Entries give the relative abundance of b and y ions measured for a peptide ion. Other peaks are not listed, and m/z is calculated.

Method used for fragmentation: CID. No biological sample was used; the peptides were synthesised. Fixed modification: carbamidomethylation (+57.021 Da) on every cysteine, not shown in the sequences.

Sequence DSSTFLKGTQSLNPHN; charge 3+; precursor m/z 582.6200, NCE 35
184.0899, 1 [y3++]
203.0663, 10 [b2]
241.1113, 3 [y4++]
270.1197, 19 [y2]
290.0983, 3 [b3]
297.6534, 3 [y5++]
341.1694, 8 [y6++]
367.1725, 31 [y3]
390.2003, 2 [b7++]
391.1460, 6 [b4]
405.1987, 10 [y7++]
418.7111, 2 [b8++]
469.2349, 18 [b9++]
481.2154, 45 [y4]
484.2332, 12 [y9++]
533.2642, 30 [b10++]
538.2144, 57 [b5]
548.2807, 25 [y10++]
594.2994, 16 [y5]
604.8228, 46 [y11++]
633.3223, 35 [b12++]
651.2985, 13 [b6]
678.3569, 82 [y12++]
681.3315, 54 [y6]
690.3437, 33 [b13++]
728.8808, 37 [y13++]
738.8701, 9 [b14++]
772.3968, 100 [y14++]
779.3934, 23 [b7]
807.3995, 77 [b15++]
809.3900, 11 [y7]
815.9128, 9 [y15++]
836.4149, 3 [b8]
910.4377, 1 [y8]
937.4625, 8 [b9]
967.4592, 3 [y9]
1065.5211, 2 [b10]
1152.5531, 1 [b11]

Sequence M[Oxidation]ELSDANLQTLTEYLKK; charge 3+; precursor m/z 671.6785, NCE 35
275.2078, 1 [y2]
276.1812, 1 [y4++]
277.0853, 7 [b2]
388.2918, 1 [y3]
390.1693, 13 [b3]
391.2263, 2 [y6++]
447.7684, 1 [y7++]
477.2014, 1 [b4]
498.2922, 2 [y8++]
551.3552, 4 [y4]
562.3215, 2 [y9++]
592.2283, 2 [b5]
618.8635, 2 [y10++]
663.2654, 1 [b6]
675.8850, 2 [y11++]
680.3978, 1 [y5]
711.4036, 16 [y12++]
768.9171, 16 [y13++]
777.3083, 2 [b7]
781.4454, 5 [y6]
812.4330, 99 [y14++]
868.9751, 100 [y15++]
890.3924, 1 [b8]
894.5295, 3 [y7]
933.4964, 10 [y16++]
933.9613, 10 [b16++]
995.5771, 5 [y8]
1018.4510, 1 [b9]
1119.4987, 1 [b10]
1123.6357, 2 [y9]
1232.5828, 1 [b11]
1236.7198, 1 [y10]
1333.6304, 1 [b12]
1350.7627, 1 [y11]
1421.7998, 1 [y12]
1462.6730, 1 [b13]
1536.8268, 1 [y13]
1625.7363, 1 [b14]
1738.8204, 1 [b15]

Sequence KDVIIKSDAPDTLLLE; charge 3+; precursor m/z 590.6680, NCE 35
244.1292, 1 [b2]
261.1445, 10 [y2]
285.1865, 1 [b5++]
343.1976, 1 [b3]
349.2340, 1 [b6++]
374.2286, 2 [y3]
392.7500, 1 [b7++]
450.2635, 1 [b8++]
456.2816, 1 [b4]
485.7820, 2 [b9++]
487.3126, 1 [y4]
569.3657, 4 [b5]
601.3192, 1 [y11++]
642.3457, 1 [b12++]
657.8612, 1 [y12++]
698.8878, 11 [b13++]
703.3873, 1 [y6]
714.4033, 1 [y13++]
755.4298, 64 [b14++]
784.4927, 1 [b7]
800.4400, 1 [y7]
811.9718, 100 [b15++]
821.4509, 1 [y15++]
871.4771, 1 [y8]
899.5197, 1 [b8]
970.5568, 1 [b9]
986.5041, 1 [y9]
1067.6095, 1 [b10]
1073.5361, 1 [y10]
1182.6365, 1 [b11]
1283.6842, 1 [b12]
1396.7682, 1 [b13]

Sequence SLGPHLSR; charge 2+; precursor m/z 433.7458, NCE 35
175.1190, 1 [y1]
201.1234, 7 [b2]
246.6319, 1 [b5++]
256.6506, 21 [y4++]
258.1448, 3 [b3]
262.1510, 8 [y2]
303.1739, 1 [b6++]
305.1770, 20 [y5++]
333.6877, 100 [y6++]
355.1976, 1 [b4]
375.2350, 11 [y3]
390.2298, 12 [y7++]
492.2565, 3 [b5]
512.2939, 6 [y4]
605.3406, 3 [b6]
609.3467, 12 [y5]
666.3682, 42 [y6]
692.3726, 1 [b7]
779.4523, 1 [y7]

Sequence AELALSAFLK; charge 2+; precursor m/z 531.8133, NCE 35
201.0870, 33 [b2]
260.1969, 6 [y2]
283.1708, 1 [y5++]
314.1711, 30 [b3]
385.2082, 34 [b4]
407.2653, 23 [y3]
431.7735, 24 [y8++]
478.3024, 45 [y4]
496.2948, 4 [y9++]
498.2922, 53 [b5]
565.3344, 100 [y5]
585.3243, 25 [b6]
656.3614, 16 [b7]
678.4185, 74 [y6]
749.4556, 62 [y7]
803.4298, 8 [b8]
862.5397, 97 [y8]
916.5139, 25 [b9]
991.5823, 1 [y9]

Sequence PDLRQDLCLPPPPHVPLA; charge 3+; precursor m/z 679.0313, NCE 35
203.1390, 1 [y2]
213.0870, 1 [b2]
300.1918, 13 [y3]
305.6690, 1 [b5++]
317.1896, 1 [y6++]
326.1711, 1 [b3]
363.1825, 3 [b6++]
365.7159, 1 [y7++]
399.2602, 3 [y4]
414.2423, 3 [y8++]
419.7245, 4 [b7++]
462.7687, 100 [y9++]
482.2722, 3 [b4]
499.7398, 41 [b8++]
519.3107, 6 [y10++]
536.3191, 2 [y5]
556.2819, 78 [b9++]
599.3260, 5 [y11++]
604.8082, 19 [b10++]
610.3307, 3 [b5]
633.3719, 4 [y6]
653.3347, 5 [b11++]
655.8681, 4 [y12++]
701.8610, 1 [b12++]
713.3816, 1 [y13++]
725.3577, 3 [b6]
730.4246, 7 [y7]
750.3874, 1 [b13++]
777.4109, 1 [y14++]
818.9169, 5 [b14++]
827.4774, 24 [y8]
838.4418, 7 [b7]
855.4614, 3 [y15++]
868.4510, 38 [b15++]
924.5302, 89 [y9]
969.5169, 1 [y17++]
973.5195, 2 [b17++]
998.4724, 9 [b8]
1037.6143, 3 [y10]
1111.5564, 43 [b9]
1197.6449, 1 [y11]
1208.6093, 1 [b10]
1310.7289, 1 [y12]

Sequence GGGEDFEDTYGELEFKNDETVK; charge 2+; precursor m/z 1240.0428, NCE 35
347.2289, 1 [y3]
416.1412, 2 [b5]
476.2715, 20 [y4]
563.2096, 6 [b6]
591.2985, 9 [y5]
676.3406, 1 [y11++]
692.2522, 11 [b7]
705.3414, 25 [y6]
786.3831, 2 [y13++]
807.2792, 22 [b8]
833.4363, 28 [y7]
836.9069, 7 [y14++]
887.8758, 1 [b16++]
894.4203, 16 [y15++]
908.3268, 9 [b9]
958.9417, 9 [y16++]
980.5048, 71 [y8]
1002.4107, 2 [b18++]
1032.4758, 96 [y17++]
1066.9320, 6 [b19++]
1071.3901, 15 [b10]
1089.9893, 30 [y18++]
1109.5474, 45 [y9]
1117.4558, 3 [b20++]
1128.4116, 3 [b11]
1154.5106, 5 [y19++]
1166.9900, 6 [b21++]
1183.0214, 29 [y20++]
1211.5321, 6 [y21++]
1222.6313, 90 [y10]
1257.4542, 6 [b12]
1351.6740, 15 [y11]
1370.5383, 12 [b13]
1408.6954, 100 [y12]
1499.5809, 17 [b14]
1571.7588, 47 [y13]
1646.6493, 11 [b15]
1672.8065, 87 [y14]
1774.7443, 7 [b16]
1787.8334, 30 [y15]
1888.7872, 5 [b17]
1916.8760, 6 [y16]

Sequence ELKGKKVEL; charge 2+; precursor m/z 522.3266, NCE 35
243.1339, 31 [b2]
244.6576, 1 [y4++]
261.1445, 6 [y2]
337.2158, 1 [y6++]
342.7238, 3 [b6++]
360.2129, 3 [y3]
371.2289, 6 [b3]
392.2580, 14 [b7++]
401.2633, 37 [y7++]
428.2504, 9 [b4]
456.7793, 100 [b8++]
457.8053, 72 [y8++]
488.3079, 9 [y4]
556.3453, 3 [b5]
616.4028, 15 [y5]
673.4243, 31 [y6]
684.4403, 3 [b6]
783.5087, 39 [b7]
801.5193, 10 [y7]
912.5513, 2 [b8]
914.6033, 6 [y8]

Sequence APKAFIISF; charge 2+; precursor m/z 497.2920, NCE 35
166.0863, 22 [y1]
169.0972, 1 [b2]
253.1183, 69 [y2]
258.1525, 1 [b5++]
297.1921, 3 [b3]
314.6945, 1 [b6++]
366.2024, 14 [y3]
368.2292, 2 [b4]
371.2365, 4 [b7++]
413.2471, 1 [y7++]
414.7525, 24 [b8++]
461.7735, 11 [y8++]
479.2864, 11 [y4]
515.2977, 7 [b5]
626.3548, 2 [y5]
628.3817, 28 [b6]
697.3920, 2 [y6]
741.4658, 100 [b7]
825.4869, 4 [y7]
828.4978, 31 [b8]
922.5397, 1 [y8]

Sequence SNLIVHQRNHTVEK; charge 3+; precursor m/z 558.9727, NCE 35
202.0822, 25 [b2]
276.1554, 3 [y2]
307.1689, 1 [y5++]
315.1663, 21 [b3]
332.6925, 1 [b6++]
375.2238, 2 [y3]
396.7218, 1 [b7++]
428.2504, 6 [b4]
442.2408, 3 [y7++]
474.7723, 2 [b8++]
476.2715, 3 [y4]
527.3188, 5 [b5]
531.7938, 2 [b9++]
574.7996, 20 [y9++]
600.3232, 2 [b10++]
613.3304, 1 [y5]
624.3338, 67 [y10++]
650.8471, 2 [b11++]
664.3777, 7 [b6]
680.8759, 70 [y11++]
700.3813, 3 [b12++]
727.3734, 2 [y6]
737.4178, 100 [y12++]
764.9026, 36 [b13++]
792.4363, 2 [b7]
794.4393, 4 [y13++]
883.4744, 1 [y7]
948.5374, 1 [b8]
1011.5330, 1 [y8]
1062.5803, 1 [b9]
1148.5919, 1 [y9]
1199.6392, 1 [b10]
1247.6604, 1 [y10]